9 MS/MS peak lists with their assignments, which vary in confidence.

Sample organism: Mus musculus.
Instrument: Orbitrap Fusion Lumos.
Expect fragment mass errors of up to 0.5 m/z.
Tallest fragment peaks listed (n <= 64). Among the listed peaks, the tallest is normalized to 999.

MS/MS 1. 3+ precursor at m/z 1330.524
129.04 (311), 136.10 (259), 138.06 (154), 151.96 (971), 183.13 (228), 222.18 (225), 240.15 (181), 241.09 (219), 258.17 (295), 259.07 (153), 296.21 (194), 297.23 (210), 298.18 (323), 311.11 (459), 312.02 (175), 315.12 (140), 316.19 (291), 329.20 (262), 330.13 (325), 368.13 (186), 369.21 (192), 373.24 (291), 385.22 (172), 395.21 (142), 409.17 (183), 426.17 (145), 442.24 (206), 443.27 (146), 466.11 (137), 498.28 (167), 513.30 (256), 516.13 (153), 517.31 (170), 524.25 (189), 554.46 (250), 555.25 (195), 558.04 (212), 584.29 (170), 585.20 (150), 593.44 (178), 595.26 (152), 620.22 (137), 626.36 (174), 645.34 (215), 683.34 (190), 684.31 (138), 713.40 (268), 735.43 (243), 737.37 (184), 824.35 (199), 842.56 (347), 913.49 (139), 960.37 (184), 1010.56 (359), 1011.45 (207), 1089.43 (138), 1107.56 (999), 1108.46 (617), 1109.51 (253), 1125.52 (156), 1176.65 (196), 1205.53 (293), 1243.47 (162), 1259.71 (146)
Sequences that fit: unassigned

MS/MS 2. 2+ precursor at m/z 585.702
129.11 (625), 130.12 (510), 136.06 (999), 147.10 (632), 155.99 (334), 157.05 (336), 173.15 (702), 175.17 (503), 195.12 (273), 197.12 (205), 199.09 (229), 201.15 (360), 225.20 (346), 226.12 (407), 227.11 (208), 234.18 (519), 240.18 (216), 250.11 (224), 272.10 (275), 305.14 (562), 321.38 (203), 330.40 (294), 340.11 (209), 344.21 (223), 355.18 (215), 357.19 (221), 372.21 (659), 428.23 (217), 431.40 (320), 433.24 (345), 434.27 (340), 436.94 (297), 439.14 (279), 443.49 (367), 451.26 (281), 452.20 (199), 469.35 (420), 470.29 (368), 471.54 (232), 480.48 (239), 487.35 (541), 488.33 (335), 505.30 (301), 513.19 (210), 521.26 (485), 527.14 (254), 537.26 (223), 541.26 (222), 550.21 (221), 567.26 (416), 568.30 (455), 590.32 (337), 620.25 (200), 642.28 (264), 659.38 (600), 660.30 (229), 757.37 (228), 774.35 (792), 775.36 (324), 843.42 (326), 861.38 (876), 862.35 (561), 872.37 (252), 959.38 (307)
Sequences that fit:
1. LSDS[Phospho]S[Phospho]SEASK [0.80]
2. LSDS[Phospho]SS[Phospho]EASK [0.05]
Annotation (top candidate):
y(1): 147.10
y(2): 234.18
y(3): 305.14
y(4): 434.27
y(5): 521.26
y(7)^2+: 428.23
b(2): 201.15
y(1)-H2O: 129.11
y(6)-H3PO4: 590.32
y(7)-H3PO4: 757.37
y(8)-H3PO4: 872.37
y(9)-H3PO4: 959.38
a(2): 173.15

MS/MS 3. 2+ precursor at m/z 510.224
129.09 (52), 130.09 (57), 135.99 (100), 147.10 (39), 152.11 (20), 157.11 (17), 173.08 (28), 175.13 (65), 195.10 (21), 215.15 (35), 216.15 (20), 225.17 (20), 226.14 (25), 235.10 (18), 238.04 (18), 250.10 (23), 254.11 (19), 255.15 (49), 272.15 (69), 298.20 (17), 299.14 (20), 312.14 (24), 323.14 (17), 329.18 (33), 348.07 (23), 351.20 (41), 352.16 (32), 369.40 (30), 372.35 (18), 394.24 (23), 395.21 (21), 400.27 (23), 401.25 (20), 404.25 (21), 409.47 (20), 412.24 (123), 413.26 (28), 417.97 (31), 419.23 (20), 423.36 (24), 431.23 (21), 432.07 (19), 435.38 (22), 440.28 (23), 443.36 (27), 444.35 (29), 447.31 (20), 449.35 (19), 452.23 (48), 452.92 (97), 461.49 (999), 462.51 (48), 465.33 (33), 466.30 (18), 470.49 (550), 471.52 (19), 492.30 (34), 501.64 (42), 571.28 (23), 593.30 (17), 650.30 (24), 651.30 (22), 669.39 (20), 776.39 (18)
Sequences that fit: unassigned

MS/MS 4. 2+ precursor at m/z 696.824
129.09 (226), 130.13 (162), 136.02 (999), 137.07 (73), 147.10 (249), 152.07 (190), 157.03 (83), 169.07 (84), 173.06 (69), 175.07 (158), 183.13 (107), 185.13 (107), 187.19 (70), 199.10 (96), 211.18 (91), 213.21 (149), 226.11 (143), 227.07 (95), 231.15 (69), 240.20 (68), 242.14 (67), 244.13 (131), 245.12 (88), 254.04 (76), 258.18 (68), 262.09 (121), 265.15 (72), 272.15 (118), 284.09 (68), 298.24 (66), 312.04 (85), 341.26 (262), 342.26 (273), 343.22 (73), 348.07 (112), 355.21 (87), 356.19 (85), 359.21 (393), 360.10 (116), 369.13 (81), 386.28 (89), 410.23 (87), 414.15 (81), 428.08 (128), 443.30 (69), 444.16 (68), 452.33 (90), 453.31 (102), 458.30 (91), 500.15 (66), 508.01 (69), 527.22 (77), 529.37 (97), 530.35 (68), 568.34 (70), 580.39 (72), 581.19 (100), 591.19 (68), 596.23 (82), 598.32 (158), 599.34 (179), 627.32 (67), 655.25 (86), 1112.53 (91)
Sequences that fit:
1. LPSS[Phospho]DNLQVPDK [0.70]
2. LPS[Phospho]SDNLQVPDK [0.30]
Annotation (top candidate):
y(1): 147.10
y(2): 262.09
y(3): 359.21
y(4): 458.30
b(2): 211.18
b(3): 298.24
b(5): 580.39
y(1)-H2O: 129.09
y(2)-H2O: 244.13
y(5)-H2O: 568.34
y(11)-H3PO4^2+: 591.19
b(6)-H3PO4: 596.23
a(2): 183.13
y(3)-H2O or y(6)-H2O^2+: 341.26
y(3) iso1: 360.10

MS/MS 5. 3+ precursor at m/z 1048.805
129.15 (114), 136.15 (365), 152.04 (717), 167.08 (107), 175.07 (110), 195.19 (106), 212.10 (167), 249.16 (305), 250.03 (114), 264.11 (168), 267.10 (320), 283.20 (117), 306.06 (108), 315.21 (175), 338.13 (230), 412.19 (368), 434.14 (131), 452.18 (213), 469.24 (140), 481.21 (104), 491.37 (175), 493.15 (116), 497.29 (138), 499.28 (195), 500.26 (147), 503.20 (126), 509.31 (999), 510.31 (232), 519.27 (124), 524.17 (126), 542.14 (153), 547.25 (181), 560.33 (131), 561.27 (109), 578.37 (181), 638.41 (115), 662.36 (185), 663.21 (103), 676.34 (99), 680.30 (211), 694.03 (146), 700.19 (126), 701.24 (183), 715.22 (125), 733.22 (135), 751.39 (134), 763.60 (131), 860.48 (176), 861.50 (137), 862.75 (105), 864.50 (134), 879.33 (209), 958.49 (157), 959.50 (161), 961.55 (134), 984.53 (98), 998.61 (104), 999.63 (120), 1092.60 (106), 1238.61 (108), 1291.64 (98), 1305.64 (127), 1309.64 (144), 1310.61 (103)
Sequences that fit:
1. EHANIDAQSGSQAPNPSTTIS[Phospho]PGKS[Phospho]PPPAK [0.60]
2. EHANIDAQSGSQAPNPS[Phospho]TTISPGKS[Phospho]PPPAK [0.15]
3. EHANIDAQSGSQAPNPSTT[Phospho]ISPGKS[Phospho]PPPAK [0.15]
4. EHANIDAQSGSQAPNPST[Phospho]TISPGKS[Phospho]PPPAK [0.10]
Annotation (top candidate):
y(3): 315.21
y(4): 412.19
y(5): 509.31
y(6): 676.34
y(9): 958.49
b(2): 267.10
b(3): 338.13
b(4): 452.18
b(5)^2+: 283.20
b(6): 680.30
b(7): 751.39
y(6)-H3PO4: 578.37
y(9)-H3PO4: 860.48
b(2)-H2O: 249.16
b(4)-H2O: 434.14
b(5)-H2O: 547.25
b(6)-H2O: 662.36
b(13)-H2O: 1291.64
y(11) or b(12): 1238.61
b(13) or b(25)-H2O^2+: 1309.64
y(5) iso1: 510.31
b(6)-H2O iso1: 663.21

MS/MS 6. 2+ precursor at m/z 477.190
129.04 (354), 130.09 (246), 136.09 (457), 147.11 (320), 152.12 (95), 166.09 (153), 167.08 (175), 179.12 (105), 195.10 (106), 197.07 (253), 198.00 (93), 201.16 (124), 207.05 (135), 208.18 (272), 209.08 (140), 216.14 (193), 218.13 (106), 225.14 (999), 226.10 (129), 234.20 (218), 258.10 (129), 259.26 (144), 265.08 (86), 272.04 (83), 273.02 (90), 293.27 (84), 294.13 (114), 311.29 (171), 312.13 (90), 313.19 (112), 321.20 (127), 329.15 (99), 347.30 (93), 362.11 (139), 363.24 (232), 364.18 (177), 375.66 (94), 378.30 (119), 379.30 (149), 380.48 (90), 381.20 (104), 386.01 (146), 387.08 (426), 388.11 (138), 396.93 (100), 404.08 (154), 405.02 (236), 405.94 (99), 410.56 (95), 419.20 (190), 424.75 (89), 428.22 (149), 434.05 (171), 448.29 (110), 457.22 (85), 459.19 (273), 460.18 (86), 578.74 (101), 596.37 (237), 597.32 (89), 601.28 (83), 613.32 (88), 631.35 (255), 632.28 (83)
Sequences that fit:
1. SHSS[Phospho]PGSSK [0.95]
Calculated mass: 952.3651 Da
Annotation:
y(1): 147.11
y(2): 234.20
y(3): 321.20
y(4): 378.30
b(2): 225.14
y(1)-H2O: 129.04
y(7)-H3PO4: 631.35
b(2)-H2O: 207.05
b(3)-H2O: 294.13
b(4)-H3PO4: 381.20
a(2): 197.07
y(7)-H3PO4 iso1: 632.28

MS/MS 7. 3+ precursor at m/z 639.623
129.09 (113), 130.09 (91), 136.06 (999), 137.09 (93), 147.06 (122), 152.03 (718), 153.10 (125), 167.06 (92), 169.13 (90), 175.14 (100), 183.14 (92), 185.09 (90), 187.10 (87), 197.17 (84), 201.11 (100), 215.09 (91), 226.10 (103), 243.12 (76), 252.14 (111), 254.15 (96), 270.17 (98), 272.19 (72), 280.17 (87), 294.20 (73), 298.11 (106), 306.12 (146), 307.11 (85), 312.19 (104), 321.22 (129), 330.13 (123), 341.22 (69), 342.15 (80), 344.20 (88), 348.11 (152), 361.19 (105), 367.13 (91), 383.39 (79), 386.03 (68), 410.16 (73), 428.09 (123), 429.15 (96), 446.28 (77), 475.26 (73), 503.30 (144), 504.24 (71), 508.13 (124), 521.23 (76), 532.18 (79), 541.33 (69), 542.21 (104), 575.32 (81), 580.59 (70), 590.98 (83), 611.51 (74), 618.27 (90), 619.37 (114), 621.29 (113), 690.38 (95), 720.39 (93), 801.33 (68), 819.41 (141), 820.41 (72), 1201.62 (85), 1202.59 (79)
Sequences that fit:
1. ISS[Phospho]PPGPPGDLEDEEGLK [0.95]
Calculated mass: 1915.8452 Da
Annotation:
y(1): 147.06
y(4): 446.28
y(5): 575.32
y(6): 690.38
y(7): 819.41
y(7)^2+: 410.16
y(11): 1201.62
b(2): 201.11
b(6): 619.37
y(1)-H2O: 129.09
y(2)-NH3: 243.12
b(2)-H2O: 183.14
b(3)-H3PO4: 270.17
b(3)-H3PO4^2+: 136.06
b(4)-H3PO4: 367.13
b(6)-H3PO4: 521.23
b(7)-H3PO4: 618.27
y(11) iso1: 1202.59

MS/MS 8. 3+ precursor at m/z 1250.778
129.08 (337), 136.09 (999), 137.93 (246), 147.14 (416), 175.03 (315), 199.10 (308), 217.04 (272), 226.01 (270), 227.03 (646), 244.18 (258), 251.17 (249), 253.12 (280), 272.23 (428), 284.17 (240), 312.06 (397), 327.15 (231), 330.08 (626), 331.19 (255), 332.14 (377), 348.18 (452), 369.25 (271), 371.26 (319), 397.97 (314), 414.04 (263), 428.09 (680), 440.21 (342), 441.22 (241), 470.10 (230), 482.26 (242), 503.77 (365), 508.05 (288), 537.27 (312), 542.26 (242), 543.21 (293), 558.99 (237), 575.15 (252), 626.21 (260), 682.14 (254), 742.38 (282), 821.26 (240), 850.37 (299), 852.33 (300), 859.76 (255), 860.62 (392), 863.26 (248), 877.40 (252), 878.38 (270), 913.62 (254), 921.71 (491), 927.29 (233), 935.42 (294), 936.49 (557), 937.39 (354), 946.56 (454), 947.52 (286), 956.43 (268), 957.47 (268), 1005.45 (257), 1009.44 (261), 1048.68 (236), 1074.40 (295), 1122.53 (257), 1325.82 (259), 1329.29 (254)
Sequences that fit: unassigned

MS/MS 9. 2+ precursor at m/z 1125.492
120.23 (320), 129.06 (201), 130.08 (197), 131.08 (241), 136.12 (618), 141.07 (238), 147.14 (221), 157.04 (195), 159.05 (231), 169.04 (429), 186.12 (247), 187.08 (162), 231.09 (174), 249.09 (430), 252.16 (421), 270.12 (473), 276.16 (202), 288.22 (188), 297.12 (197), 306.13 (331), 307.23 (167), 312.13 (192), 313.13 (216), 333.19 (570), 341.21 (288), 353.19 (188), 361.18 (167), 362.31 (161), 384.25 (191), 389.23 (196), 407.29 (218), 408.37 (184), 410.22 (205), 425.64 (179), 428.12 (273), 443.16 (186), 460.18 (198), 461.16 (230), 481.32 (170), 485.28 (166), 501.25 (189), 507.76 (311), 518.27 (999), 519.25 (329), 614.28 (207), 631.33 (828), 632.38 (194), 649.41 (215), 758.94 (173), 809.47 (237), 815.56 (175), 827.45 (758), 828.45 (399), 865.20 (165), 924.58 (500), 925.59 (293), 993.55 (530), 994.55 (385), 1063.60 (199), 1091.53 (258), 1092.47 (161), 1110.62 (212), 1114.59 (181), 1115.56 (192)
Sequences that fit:
1. SAFTPATATGSS[Phospho]PS[Phospho]PVLGQGEK [0.40]
2. SAFT[Phospho]PATATGSSPS[Phospho]PVLGQGEK [0.20]
3. SAFTPATAT[Phospho]GSSPS[Phospho]PVLGQGEK [0.15]
4. SAFTPAT[Phospho]ATGSSPS[Phospho]PVLGQGEK [0.10]
Annotation (top candidate):
y(1): 147.14
y(2): 276.16
y(3): 333.19
y(4): 461.16
y(5): 518.27
y(6): 631.33
y(8): 827.45
y(10): 1091.53
b(2): 159.05
b(3): 306.13
b(4): 407.29
y(1)-H2O: 129.06
y(5)-NH3: 501.25
y(6)-NH3: 614.28
y(8)-H2O: 809.47
y(10)-H3PO4: 993.55
b(2)-H2O: 141.07
b(3)-H2O: 288.22
b(4)-H2O: 389.23
a(2): 131.08
imm F: 120.23
y(5) iso1: 519.25
y(6) iso1: 632.38
y(8) iso1: 828.45
y(10) iso1: 1092.47